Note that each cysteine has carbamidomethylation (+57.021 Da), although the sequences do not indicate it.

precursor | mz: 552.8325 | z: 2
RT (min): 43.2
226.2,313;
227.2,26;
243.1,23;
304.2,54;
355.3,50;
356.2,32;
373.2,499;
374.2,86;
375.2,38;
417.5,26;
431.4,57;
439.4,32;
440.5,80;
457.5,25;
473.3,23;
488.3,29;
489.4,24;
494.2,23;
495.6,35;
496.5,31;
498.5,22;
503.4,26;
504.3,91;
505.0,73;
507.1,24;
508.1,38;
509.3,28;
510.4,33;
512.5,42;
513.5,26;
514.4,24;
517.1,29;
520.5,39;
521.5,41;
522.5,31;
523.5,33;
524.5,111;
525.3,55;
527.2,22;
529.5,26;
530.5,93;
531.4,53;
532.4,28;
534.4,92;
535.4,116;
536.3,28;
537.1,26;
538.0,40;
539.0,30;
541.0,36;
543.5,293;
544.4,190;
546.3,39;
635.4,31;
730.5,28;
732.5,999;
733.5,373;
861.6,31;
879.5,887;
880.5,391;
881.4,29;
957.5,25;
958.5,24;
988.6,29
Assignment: PKFPFLSIR (confidence 99%)
Chemical formula: C55H85N13O11
Theoretical neutral mass: 1103.6492 Da
Precursor error: +1.2 ppm
Matched intensity: 67%
Bond coverage: 6 of 8
Neutral mass: 1103.650 Da
Order not shown by the fragments: S7-R9
Peak labels:
b2: 226.2
b3-18: 355.3
b3: 373.2
b3 M+1: 374.2
y7(2+): 440.5
y4: 488.3
y8(2+): 504.3
precursor-18(2+): 543.5
y5: 635.4
b6: 730.5
y6: 732.5
y6 M+1: 733.5
y7: 879.5
y7 M+1: 880.5

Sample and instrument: Conditions of this sample: run type: standard; material: synthetic tryptic peptide pool. Acquired on Orbitrap Fusion ETD with CID. Low-resolution MS/MS; allow 0.5 m/z on fragment masses. Source: synthetic peptides.